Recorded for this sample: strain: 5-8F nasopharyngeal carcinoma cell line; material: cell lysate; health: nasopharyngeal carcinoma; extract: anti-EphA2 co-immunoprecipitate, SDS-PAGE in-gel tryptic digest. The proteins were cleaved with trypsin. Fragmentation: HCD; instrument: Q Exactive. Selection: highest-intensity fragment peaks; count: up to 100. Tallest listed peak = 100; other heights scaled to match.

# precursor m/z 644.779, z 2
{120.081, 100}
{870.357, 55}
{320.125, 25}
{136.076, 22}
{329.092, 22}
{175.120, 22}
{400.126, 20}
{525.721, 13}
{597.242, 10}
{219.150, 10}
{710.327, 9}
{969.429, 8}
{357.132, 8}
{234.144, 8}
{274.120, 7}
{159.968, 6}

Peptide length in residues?
It has 10 residues.

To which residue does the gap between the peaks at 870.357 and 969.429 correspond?
The match is valine (V): gap 99.072, residue mass 99.068.

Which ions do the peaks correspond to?
y1 175.120 | y4 597.242 | y5 710.327 | y6 870.357 | y7 969.429 | b3 320.125 | internal-C[Carbamidomethyl]I 274.120 | Imm-F 120.081

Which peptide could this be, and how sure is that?
GDFVC[Carbamidomethyl]IFC[Carbamidomethyl]DR
Confidence: confident, 99%
Alternative assignments: none found

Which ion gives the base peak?
The peak at m/z 120.081 comes from Imm-F, that is, the immonium ion of phenylalanine.

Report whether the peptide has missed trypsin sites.
No missed sites.

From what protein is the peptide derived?
RE1-silencing transcription factor (REST, Q13127), residues 1058 to 1067.